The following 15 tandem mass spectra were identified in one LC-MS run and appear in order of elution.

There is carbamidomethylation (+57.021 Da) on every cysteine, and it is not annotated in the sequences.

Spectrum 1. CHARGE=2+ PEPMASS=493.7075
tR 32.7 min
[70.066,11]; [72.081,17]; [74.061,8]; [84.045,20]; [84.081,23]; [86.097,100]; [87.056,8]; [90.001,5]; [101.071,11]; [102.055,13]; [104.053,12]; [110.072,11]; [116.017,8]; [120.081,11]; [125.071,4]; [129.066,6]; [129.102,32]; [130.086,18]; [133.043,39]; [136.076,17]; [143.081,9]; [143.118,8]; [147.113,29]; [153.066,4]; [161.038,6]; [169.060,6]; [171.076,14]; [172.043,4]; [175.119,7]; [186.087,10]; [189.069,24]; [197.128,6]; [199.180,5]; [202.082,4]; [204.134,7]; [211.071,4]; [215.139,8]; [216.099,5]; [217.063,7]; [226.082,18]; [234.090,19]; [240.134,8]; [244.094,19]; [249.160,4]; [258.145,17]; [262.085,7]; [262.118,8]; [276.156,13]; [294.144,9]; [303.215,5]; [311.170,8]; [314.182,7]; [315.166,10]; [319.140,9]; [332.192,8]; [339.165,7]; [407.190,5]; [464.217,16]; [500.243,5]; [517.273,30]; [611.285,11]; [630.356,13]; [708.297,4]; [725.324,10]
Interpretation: CTNFGMEK
ID confidence: confident, 99%
Close rivals: nothing close
Calculated monoisotopic mass: 985.3997 Da
Cleavages seen: 5 of 7
Order taken from the database: C1-T2, G5-M6
Peak labels: 74.061: immonium T, 84.045: immonium E-H2O, 84.081: immonium K-NH3, 87.056: immonium N, 102.055: immonium E, 104.053: immonium M, 120.081: immonium F, 129.102: y(1)-H2O, 130.086: y(1)-NH3, 133.043: a(1), 147.113: y(1), 234.090: a(2), 258.145: y(2)-H2O, 262.085: b(2), 276.156: y(2), 319.140: int. NFG, 464.217: y(4), 611.285: y(5), 708.297: y(6)-NH3, 725.324: y(6)

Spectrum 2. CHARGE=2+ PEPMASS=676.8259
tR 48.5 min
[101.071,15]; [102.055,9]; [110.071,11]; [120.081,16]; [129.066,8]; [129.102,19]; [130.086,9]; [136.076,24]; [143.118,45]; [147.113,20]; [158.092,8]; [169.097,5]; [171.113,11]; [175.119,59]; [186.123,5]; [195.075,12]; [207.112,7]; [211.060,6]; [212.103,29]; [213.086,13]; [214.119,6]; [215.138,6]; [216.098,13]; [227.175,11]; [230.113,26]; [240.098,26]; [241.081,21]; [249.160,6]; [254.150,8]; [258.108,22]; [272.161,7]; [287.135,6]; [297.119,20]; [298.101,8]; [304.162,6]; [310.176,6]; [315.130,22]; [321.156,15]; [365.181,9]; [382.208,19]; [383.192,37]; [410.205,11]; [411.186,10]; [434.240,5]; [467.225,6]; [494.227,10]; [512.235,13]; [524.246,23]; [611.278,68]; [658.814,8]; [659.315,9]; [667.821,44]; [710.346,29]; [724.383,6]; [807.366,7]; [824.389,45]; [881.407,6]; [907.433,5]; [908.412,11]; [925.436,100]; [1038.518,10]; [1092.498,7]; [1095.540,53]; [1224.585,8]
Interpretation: QEGITNVSGYER
ID confidence: confident, 99%
Close rivals: nothing close
Calculated monoisotopic mass: 1351.6368 Da
Cleavages seen: 11 of 11
Order taken from the database: none
Peak labels: 101.071: a(1), 102.055: immonium E, 136.076: immonium Y, 143.118: int. GI-CO, 158.092: y(1)-NH3, 171.113: int. GI, 175.119: y(1), 186.123: int. NV-CO, 214.119: int. NV, 215.138: int. IT, 216.098: int. TN, 230.113: a(2), 240.098: b(2)-H2O, 241.081: b(2)-NH3, 254.150: int. GIT-H2O, 258.108: b(2), 272.161: int. GIT, 287.135: a(3), 297.119: b(3)-H2O, 298.101: b(3)-NH3, 304.162: y(2), 315.130: b(3), 410.205: b(4)-H2O, 411.186: b(4)-NH3, 467.225: y(3), 512.235: b(5)-NH3, 524.246: y(4), 611.278: y(5), 667.821: precursor-H2O(2+), 710.346: y(6), 807.366: y(7)-NH3, 824.389: y(7), 907.433: y(8)-H2O, 908.412: y(8)-NH3, 925.436: y(8), 1038.518: y(9), 1095.540: y(10), 1224.585: y(11)

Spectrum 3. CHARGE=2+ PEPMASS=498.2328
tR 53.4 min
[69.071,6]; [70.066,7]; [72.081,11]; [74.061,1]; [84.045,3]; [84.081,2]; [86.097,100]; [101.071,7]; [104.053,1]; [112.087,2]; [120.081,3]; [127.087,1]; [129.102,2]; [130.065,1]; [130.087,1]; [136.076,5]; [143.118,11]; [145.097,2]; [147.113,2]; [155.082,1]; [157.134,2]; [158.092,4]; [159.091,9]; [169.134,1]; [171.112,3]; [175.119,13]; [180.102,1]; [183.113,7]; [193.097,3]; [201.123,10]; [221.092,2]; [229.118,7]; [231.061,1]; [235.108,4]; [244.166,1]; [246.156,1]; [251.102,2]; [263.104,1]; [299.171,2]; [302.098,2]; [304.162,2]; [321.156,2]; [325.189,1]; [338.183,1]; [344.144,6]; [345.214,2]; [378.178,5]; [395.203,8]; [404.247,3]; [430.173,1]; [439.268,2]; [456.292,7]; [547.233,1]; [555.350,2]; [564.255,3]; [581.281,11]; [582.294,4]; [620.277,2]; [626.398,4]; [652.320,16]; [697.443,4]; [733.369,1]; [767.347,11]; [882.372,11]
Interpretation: IDDAWGYR
ID confidence: confident, 99%
Close rivals: nothing close
Calculated monoisotopic mass: 994.4508 Da
Cleavages seen: 7 of 7
Order taken from the database: none
Peak labels: 86.097: immonium L/I, 112.087: immonium R-NH3, 136.076: immonium Y, 158.092: y(1)-NH3, 159.091: immonium W, 175.119: y(1), 193.097: int. GY-CO, 201.123: a(2), 221.092: int. GY, 229.118: b(2), 231.061: int. DD, 302.098: int. DDA, 321.156: y(2)-NH3, 338.183: y(2), 344.144: b(3), 378.178: y(3)-NH3, 395.203: y(3), 430.173: int. DAWG, 564.255: y(4)-NH3, 581.281: y(4), 652.320: y(5), 767.347: y(6), 882.372: y(7)

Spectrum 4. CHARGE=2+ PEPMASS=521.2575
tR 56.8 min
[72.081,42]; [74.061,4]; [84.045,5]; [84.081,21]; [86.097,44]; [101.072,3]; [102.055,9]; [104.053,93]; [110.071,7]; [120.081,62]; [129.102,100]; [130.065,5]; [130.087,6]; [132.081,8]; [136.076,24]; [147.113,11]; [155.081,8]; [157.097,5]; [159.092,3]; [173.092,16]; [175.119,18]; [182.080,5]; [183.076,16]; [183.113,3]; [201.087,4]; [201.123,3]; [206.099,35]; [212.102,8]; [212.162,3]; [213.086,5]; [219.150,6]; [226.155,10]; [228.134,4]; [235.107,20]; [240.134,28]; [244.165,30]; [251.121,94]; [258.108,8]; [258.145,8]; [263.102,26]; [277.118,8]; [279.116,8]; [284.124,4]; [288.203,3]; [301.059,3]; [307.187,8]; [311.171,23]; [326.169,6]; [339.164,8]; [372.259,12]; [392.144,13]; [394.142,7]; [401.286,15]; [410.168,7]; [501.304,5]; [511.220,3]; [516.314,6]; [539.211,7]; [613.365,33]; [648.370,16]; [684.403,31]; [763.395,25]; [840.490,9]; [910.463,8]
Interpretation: MFDFEKPK
ID confidence: confident, 99%
Close rivals: nothing close
Calculated monoisotopic mass: 1040.5001 Da
Cleavages seen: 7 of 7
Order taken from the database: none
Peak labels: 84.045: immonium E-H2O, 84.081: immonium K-NH3, 102.055: immonium E, 104.053: immonium M, 120.081: immonium F, 129.102: y(1)-H2O, 130.087: y(1)-NH3, 147.113: y(1), 226.155: y(2)-H2O, 244.165: y(2), 251.121: a(2), 279.116: b(2), 372.259: y(3), 392.144: int. DFE, 394.142: b(3), 410.168: int. FDF, 501.304: y(4), 539.211: int. FDFE, 648.370: y(5), 763.395: y(6), 910.463: y(7)

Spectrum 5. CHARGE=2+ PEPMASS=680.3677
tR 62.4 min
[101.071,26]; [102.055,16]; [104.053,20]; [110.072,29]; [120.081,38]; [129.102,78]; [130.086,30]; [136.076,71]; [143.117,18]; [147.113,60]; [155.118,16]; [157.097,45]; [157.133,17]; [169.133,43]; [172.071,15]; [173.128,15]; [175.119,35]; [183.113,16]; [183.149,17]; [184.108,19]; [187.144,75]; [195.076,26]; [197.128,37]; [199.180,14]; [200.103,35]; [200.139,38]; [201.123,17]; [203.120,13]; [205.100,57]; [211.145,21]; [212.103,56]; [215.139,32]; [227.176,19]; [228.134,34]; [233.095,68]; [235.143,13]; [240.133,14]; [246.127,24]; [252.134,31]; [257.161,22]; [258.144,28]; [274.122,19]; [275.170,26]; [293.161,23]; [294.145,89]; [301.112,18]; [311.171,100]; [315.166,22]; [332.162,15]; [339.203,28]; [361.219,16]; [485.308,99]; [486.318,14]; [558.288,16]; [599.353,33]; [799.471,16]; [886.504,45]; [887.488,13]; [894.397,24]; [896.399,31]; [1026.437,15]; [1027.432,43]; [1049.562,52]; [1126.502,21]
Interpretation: NPVYSTVNPLQK
ID confidence: confident, 99%
Close rivals: nothing close
Calculated monoisotopic mass: 1358.7194 Da
Cleavages seen: 8 of 11
Order taken from the database: N1-P2, T6-V7, P9-L10
Peak labels: 101.071: immonium Q, 129.102: y(1)-H2O, 130.086: y(1)-NH3, 136.076: immonium Y, 147.113: y(1), 184.108: a(2), 195.076: b(2)-NH3, 212.103: b(2), 257.161: y(2)-H2O, 258.144: y(2)-NH3, 275.170: y(2), 293.161: b(3)-H2O, 294.145: b(3)-NH3, 311.171: b(3), 315.166: int. TVN, 339.203: int. PLQ, 485.308: y(4), 599.353: y(5), 799.471: y(7), 886.504: y(8), 1049.562: y(9)

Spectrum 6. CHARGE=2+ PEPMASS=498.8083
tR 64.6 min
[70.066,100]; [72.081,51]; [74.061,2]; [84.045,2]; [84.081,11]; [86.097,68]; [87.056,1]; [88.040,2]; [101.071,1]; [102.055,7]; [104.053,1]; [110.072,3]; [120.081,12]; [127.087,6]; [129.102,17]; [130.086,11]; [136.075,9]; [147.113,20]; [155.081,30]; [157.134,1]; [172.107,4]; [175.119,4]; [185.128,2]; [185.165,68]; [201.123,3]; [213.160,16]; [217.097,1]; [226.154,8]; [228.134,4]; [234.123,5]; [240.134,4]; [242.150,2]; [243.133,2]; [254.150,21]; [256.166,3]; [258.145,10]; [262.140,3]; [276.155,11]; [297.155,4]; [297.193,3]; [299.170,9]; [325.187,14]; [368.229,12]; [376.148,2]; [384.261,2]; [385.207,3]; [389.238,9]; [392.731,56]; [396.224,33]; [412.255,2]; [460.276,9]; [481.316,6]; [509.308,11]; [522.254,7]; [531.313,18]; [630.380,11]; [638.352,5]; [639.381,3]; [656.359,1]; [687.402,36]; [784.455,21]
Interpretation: VLPGVAAIEK
ID confidence: confident, 99%
Close rivals: nothing close
Calculated monoisotopic mass: 995.6015 Da
Cleavages seen: 8 of 9
Order taken from the database: V1-L2
Peak labels: 70.066: immonium P, 72.081: immonium V, 84.045: immonium E-H2O, 84.081: immonium K-NH3, 86.097: immonium L/I, 102.055: immonium E, 127.087: int. PG-CO, 129.102: y(1)-H2O, 130.086: y(1)-NH3, 147.113: y(1), 155.081: int. PG, 157.134: int. AI-CO, 185.128: int. AI, 185.165: a(2), 213.160: b(2), 228.134: int. GVA, 242.150: int. VAA, 243.133: int. IE, 254.150: int. PGV, 256.166: int. AAI, 258.145: y(2)-H2O, 276.155: y(2), 299.170: int. GVAA, 325.187: int. PGVA, 385.207: int. AAIE, 389.238: y(3), 392.731: y(8)(2+), 396.224: int. PGVAA, 460.276: y(4), 509.308: int. PGVAAI, 531.313: y(5), 630.380: y(6), 687.402: y(7), 784.455: y(8)

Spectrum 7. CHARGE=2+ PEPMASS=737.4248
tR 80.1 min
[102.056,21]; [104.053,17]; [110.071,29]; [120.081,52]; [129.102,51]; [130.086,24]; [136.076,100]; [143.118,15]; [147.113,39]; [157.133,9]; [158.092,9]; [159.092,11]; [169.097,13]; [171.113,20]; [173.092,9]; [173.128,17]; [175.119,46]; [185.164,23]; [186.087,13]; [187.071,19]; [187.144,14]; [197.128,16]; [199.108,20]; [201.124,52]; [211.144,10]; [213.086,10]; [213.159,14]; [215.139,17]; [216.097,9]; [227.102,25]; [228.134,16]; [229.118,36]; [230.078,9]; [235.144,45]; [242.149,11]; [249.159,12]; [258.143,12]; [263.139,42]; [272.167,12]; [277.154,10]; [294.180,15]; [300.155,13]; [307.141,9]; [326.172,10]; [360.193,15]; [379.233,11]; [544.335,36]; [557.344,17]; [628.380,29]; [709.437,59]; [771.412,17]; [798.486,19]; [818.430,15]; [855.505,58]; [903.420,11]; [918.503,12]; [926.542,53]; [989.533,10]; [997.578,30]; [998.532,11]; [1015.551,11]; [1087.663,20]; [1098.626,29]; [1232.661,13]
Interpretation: VYLTAAGGIAPTIAR
ID confidence: confident, 99%
Close rivals: nothing close
Calculated monoisotopic mass: 1472.8351 Da
Cleavages seen: 9 of 14
Order taken from the database: V1-Y2, G8-I9, P11-A14
Peak labels: 136.076: immonium Y, 158.092: y(1)-NH3, 175.119: y(1), 186.087: int. AGG, 228.134: int. GGI, 235.144: a(2), 242.149: int. GIA, 263.139: b(2), 557.344: y(5), 628.380: y(6), 798.486: y(8), 855.505: y(9), 926.542: y(10), 997.578: y(11), 1098.626: y(12)

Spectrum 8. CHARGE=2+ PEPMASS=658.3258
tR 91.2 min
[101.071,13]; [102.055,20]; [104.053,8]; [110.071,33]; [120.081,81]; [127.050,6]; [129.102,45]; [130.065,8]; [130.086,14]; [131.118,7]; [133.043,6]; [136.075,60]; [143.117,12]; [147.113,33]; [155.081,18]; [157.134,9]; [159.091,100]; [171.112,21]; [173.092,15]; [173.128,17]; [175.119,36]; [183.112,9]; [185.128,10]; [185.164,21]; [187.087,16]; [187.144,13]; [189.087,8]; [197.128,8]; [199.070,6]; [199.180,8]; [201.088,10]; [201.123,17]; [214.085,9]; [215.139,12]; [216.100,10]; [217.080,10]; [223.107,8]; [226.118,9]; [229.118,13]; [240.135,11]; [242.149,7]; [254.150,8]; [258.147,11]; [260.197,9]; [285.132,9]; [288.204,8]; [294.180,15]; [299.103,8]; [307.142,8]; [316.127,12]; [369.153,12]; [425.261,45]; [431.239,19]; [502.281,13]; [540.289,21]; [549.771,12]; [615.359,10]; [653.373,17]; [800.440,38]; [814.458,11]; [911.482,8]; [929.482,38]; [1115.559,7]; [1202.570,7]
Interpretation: EAWEFIDHLR
ID confidence: confident, 99%
Close rivals: nothing close
Calculated monoisotopic mass: 1314.6357 Da
Cleavages seen: 8 of 9
Order taken from the database: E1-A2
Peak labels: 102.055: a(1), 110.071: immonium H, 120.081: immonium F, 159.091: immonium W, 173.092: a(2), 175.119: y(1), 201.088: b(2), 201.123: int. ID-CO, 229.118: int. ID, 288.204: y(2), 316.127: int. WE, 369.153: b(3)-H2O, 425.261: y(3), 540.289: y(4), 549.771: y(8)-NH3(2+), 653.373: y(5), 800.440: y(6), 911.482: y(7)-H2O, 929.482: y(7), 1115.559: y(8)

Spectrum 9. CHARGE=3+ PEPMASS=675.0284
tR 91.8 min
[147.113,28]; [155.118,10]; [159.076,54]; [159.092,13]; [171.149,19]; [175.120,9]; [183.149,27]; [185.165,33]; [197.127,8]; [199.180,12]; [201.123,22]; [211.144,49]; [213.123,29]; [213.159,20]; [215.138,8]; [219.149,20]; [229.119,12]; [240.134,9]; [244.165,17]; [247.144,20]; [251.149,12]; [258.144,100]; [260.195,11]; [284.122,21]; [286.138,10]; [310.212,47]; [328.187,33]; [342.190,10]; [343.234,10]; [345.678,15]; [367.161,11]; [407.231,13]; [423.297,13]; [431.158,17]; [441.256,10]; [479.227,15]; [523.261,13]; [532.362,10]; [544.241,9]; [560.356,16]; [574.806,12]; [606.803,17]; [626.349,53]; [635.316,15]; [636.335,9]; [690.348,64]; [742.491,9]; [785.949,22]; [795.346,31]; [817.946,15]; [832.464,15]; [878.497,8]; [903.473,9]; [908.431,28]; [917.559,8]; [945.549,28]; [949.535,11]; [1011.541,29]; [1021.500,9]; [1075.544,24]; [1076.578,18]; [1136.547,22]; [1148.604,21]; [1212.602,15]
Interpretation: TGVMPLVLHGGTGIPADM[+15.9949]IK
ID confidence: probable, 90%
Close rivals: nothing close
Calculated monoisotopic mass: 2022.0642 Da
Cleavages seen: 9 of 19
Order taken from the database: T1-G2, P5-L8, G10-I14, P15-D17
Peak labels: 147.113: y(1), 159.076: b(2), 240.134: b(3)-H2O, 258.144: b(3), 260.195: y(2), 284.122: int. PAD, 310.212: int. PLV, 343.234: y(3)-CH4SO, 345.678: y(6)(2+), 407.231: y(3), 423.297: int. PLVL, 431.158: int. PADM[+15.9949], 441.256: int. VMPL, 544.241: int. PADM[+15.9949]I, 560.356: int. PLVLH, 574.806: y(12)-CH4SO(2+), 606.803: y(12)(2+), 626.349: y(6)-CH4SO, 690.348: y(6), 785.949: y(16)-CH4SO(2+), 817.946: y(16)(2+), 1011.541: y(11)-CH4SO, 1075.544: y(11), 1148.604: y(12)-CH4SO, 1212.602: y(12)

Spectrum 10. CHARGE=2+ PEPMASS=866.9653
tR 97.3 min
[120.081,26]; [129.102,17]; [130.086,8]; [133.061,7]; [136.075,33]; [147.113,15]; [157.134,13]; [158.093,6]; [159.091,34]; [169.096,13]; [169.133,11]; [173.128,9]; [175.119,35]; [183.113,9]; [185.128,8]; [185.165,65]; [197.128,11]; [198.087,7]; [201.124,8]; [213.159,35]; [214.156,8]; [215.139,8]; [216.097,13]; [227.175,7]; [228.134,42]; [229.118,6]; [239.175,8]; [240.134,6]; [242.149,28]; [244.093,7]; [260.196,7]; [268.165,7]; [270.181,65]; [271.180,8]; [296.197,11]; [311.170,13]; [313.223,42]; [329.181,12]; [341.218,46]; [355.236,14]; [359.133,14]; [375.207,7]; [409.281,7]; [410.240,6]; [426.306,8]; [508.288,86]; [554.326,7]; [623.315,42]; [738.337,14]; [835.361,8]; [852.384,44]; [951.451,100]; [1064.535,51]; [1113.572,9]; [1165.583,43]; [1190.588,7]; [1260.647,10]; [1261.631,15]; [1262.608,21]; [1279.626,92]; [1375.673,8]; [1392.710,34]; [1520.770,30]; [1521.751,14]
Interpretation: LVGAINTIVNDDGYLR
ID confidence: confident, 99%
Close rivals: nothing close
Calculated monoisotopic mass: 1731.9155 Da
Cleavages seen: 12 of 15
Order taken from the database: L1-V2, G13-L15
Peak labels: 136.075: immonium Y, 157.134: int. AI-CO, 158.093: y(1)-NH3, 175.119: y(1), 185.128: int. AI, 185.165: a(2), 197.128: int. TI-H2O, 198.087: int. NT-H2O, 213.159: b(2), 215.139: int. TI, 216.097: int. NT, 228.134: int. IN, 242.149: int. GAI, 270.181: b(3), 311.170: int. INT-H2O, 313.223: a(4), 329.181: int. INT, 341.218: b(4), 508.288: y(4), 623.315: y(5), 738.337: y(6), 835.361: y(7)-NH3, 852.384: y(7), 951.451: y(8), 1064.535: y(9), 1165.583: y(10), 1262.608: y(11)-NH3, 1279.626: y(11), 1375.673: y(12)-NH3, 1392.710: y(12), 1520.770: y(14)

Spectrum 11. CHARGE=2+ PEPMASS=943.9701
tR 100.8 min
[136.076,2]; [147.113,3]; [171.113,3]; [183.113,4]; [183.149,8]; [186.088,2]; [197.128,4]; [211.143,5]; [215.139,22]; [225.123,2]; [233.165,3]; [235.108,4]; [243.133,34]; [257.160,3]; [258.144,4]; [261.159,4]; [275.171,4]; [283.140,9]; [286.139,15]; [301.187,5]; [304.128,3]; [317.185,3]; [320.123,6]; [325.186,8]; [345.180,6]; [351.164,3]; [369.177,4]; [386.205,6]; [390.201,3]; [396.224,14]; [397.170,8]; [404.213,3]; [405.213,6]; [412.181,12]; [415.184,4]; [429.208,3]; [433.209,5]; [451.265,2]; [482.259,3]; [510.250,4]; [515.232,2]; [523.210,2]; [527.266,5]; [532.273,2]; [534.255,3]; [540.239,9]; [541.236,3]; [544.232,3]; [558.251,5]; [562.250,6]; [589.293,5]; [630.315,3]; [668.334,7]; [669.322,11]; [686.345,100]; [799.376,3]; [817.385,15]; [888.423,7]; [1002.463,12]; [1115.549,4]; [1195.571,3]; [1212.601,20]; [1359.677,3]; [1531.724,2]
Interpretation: LEIGDFPINAMPGQEQK
ID confidence: confident, 99%
Close rivals: nothing close
Calculated monoisotopic mass: 1885.9244 Da
Cleavages seen: 14 of 16
Order taken from the database: L1-E2, G4-D5
Peak labels: 147.113: y(1), 171.113: int. IG, 183.149: int. PI-CO, 186.088: int. NA, 211.143: int. PI, 215.139: a(2), 225.123: b(2)-H2O, 243.133: b(2), 257.160: y(2)-H2O, 258.144: y(2)-NH3, 275.171: y(2), 283.140: int. PGQ, 286.139: int. IGD, 320.123: int. GDF, 325.186: int. PIN, 386.205: y(3)-H2O, 396.224: int. PINA, 404.213: y(3), 412.181: int. PGQE, 415.184: int. EIGD, 433.209: int. IGDF, 510.250: b(5)-H2O, 527.266: int. PINAM, 532.273: y(4), 540.239: int. PGQEQ, 589.293: y(5), 668.334: y(6)-H2O, 669.322: y(6)-NH3, 686.345: y(6), 799.376: y(7)-H2O, 817.385: y(7), 888.423: y(8), 1002.463: y(9), 1115.549: y(10), 1195.571: y(11)-NH3, 1212.601: y(11), 1359.677: y(12), 1531.724: y(14)

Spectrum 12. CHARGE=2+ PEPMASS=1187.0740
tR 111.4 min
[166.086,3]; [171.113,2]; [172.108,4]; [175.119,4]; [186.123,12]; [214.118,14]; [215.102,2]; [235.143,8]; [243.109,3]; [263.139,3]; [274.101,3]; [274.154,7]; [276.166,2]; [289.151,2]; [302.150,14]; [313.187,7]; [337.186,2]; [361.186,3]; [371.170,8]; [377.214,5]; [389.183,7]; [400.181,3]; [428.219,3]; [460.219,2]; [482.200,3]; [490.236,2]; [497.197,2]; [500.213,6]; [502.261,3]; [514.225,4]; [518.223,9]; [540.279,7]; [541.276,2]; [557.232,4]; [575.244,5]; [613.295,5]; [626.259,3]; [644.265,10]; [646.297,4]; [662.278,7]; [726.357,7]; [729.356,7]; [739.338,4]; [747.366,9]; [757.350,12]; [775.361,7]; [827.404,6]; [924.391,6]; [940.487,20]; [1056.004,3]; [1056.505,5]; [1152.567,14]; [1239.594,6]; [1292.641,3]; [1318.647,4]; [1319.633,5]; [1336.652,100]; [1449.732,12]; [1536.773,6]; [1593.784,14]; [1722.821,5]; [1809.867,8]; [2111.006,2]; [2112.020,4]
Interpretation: YVPGFSEGSLPSPDLTWYTTR
ID confidence: confident, 99%
Close rivals: nothing close
Calculated monoisotopic mass: 2372.1325 Da
Cleavages seen: 17 of 20
Order taken from the database: Y1-V2, P3-F5
Peak labels: 175.119: y(1), 235.143: a(2), 263.139: b(2), 274.101: int. SEG, 276.166: y(2), 302.150: int. PGF, 377.214: y(3), 389.183: int. PGFS, 518.223: int. PGFSE, 540.279: y(4), 575.244: int. PGFSEG, 613.295: int. PDLTW, 726.357: y(5), 827.404: y(6), 940.487: y(7), 1056.004: y(19)(2+), 1056.505: y(19)(2+) isotope, 1152.567: y(9), 1239.594: y(10), 1318.647: b(13), 1319.633: y(11)-NH3, 1336.652: y(11), 1449.732: y(12), 1536.773: y(13), 1593.784: y(14), 1722.821: y(15), 1809.867: y(16), 2111.006: y(19), 2112.020: y(19) isotope

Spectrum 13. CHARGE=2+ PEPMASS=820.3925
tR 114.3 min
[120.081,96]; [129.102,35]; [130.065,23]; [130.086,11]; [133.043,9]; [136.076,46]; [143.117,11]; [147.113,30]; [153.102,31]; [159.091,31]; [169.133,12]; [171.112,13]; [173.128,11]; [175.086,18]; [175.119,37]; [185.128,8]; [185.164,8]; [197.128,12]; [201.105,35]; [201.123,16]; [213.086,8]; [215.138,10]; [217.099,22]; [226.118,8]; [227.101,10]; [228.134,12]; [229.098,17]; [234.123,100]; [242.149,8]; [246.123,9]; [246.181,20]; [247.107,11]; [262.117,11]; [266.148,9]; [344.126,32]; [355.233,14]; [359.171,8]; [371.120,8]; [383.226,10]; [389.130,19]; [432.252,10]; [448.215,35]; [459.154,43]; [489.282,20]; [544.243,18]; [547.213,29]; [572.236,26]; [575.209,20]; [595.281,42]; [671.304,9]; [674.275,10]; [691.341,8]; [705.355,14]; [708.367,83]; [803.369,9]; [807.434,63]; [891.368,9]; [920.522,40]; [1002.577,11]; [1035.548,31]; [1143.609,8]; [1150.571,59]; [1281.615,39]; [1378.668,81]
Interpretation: NFPMDDLVLFGSER
ID confidence: confident, 99%
Close rivals: nothing close
Calculated monoisotopic mass: 1638.7712 Da
Cleavages seen: 10 of 13
Order taken from the database: N1-F2, G11-E13
Peak labels: 120.081: immonium F, 175.119: y(1), 201.105: int. PM-CO, 229.098: int. PM, 234.123: a(2), 262.117: b(2), 344.126: int. PMD, 359.171: b(3), 448.215: y(4), 459.154: int. PMDD, 572.236: int. PMDDL, 595.281: y(5), 671.304: int. PMDDLV, 691.341: y(6)-NH3, 708.367: y(6), 807.434: y(7), 920.522: y(8), 1035.548: y(9), 1150.571: y(10), 1281.615: y(11), 1378.668: y(12)

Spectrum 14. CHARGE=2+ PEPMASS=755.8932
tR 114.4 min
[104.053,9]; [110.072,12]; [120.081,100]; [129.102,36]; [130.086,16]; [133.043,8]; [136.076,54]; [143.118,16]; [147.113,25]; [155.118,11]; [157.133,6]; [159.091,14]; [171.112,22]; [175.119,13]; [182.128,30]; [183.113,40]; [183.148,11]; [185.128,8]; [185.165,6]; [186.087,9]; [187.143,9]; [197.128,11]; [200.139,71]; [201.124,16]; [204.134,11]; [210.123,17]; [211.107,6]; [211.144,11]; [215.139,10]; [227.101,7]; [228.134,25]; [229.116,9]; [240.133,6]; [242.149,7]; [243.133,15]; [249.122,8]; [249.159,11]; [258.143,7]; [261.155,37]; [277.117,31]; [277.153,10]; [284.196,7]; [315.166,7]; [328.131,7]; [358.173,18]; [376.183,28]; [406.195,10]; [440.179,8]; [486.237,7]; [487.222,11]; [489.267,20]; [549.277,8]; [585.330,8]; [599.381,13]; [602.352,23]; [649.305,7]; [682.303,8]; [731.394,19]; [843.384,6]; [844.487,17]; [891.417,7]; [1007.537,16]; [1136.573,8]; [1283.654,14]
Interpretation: QVFEYLELLDGGK
ID confidence: confident, 99%
Close rivals: nothing close
Calculated monoisotopic mass: 1509.7715 Da
Cleavages seen: 9 of 12
Order taken from the database: Q1-V2, F3-E4, Y5-L6
Peak labels: 120.081: immonium F, 129.102: y(1)-H2O, 130.086: y(1)-NH3, 136.076: immonium Y, 147.113: y(1), 200.139: a(2), 201.124: int. LD-CO, 204.134: y(2), 210.123: b(2)-H2O, 211.107: b(2)-NH3, 215.139: int. LE-CO, 228.134: b(2), 229.116: int. LD, 243.133: int. LE, 249.122: int. FE-CO, 249.159: int. YL-CO, 261.155: y(3), 277.117: int. FE, 277.153: int. YL, 358.173: b(3)-NH3, 376.183: y(4), 406.195: int. EYL, 440.179: int. FEY, 486.237: b(4)-H2O, 487.222: b(4)-NH3, 489.267: y(5), 585.330: y(6)-NH3, 602.352: y(6), 649.305: b(5)-H2O, 731.394: y(7), 891.417: b(7)-H2O, 1007.537: y(9), 1283.654: y(11)

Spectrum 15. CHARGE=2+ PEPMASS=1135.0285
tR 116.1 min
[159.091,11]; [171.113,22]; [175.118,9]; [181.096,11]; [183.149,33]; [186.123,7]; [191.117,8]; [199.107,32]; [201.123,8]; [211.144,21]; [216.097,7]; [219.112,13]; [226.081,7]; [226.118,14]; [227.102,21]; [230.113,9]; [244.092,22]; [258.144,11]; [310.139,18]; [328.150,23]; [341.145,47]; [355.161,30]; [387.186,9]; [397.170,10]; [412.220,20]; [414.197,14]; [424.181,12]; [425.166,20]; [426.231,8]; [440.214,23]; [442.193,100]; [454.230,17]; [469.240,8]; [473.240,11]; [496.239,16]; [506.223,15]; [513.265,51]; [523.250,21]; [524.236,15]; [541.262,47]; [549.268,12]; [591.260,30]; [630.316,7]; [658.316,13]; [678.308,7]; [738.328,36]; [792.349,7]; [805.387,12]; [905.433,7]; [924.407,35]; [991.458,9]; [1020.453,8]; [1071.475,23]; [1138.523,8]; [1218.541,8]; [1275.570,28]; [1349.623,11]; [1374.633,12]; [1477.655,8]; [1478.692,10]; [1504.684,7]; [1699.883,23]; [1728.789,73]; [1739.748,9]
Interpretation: TPENVPGAEVGFFWFGEEEK
ID confidence: confident, 99%
Close rivals: nothing close
Calculated monoisotopic mass: 2268.0375 Da
Cleavages seen: 11 of 19
Order taken from the database: T1-P2, P6-E9, G16-K20
Peak labels: 159.091: immonium W, 171.113: a(2), 181.096: b(2)-H2O, 199.107: b(2), 216.097: int. EN-CO, 226.081: int. EN-H2O, 226.118: int. PGA, 227.102: int. PE, 244.092: int. EN, 258.144: y(2)-H2O, 310.139: b(3)-H2O, 328.150: b(3), 341.145: int. PEN, 355.161: int. PGAE, 387.186: y(3)-H2O, 414.197: a(4), 424.181: b(4)-H2O, 425.166: b(4)-NH3, 440.214: int. PENV, 442.193: b(4), 454.230: int. PGAEV, 513.265: a(5), 523.250: b(5)-H2O, 524.236: b(5)-NH3, 541.262: b(5), 591.260: y(5), 678.308: b(7)-NH3, 738.328: y(6), 905.433: y(16)-H2O(2+), 924.407: y(7), 1071.475: y(8), 1218.541: y(9), 1275.570: y(10), 1374.633: y(11), 1728.789: y(15)

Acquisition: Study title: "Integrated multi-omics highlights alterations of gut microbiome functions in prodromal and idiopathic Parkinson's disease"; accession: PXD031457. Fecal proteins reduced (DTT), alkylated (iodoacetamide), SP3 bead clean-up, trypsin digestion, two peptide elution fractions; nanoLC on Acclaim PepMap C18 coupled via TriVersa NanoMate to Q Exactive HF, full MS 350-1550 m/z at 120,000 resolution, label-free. Experimental condition: organism: human gut metagenome; material: feces. The digest was prepared with trypsin. Instrument = Q Exactive HF.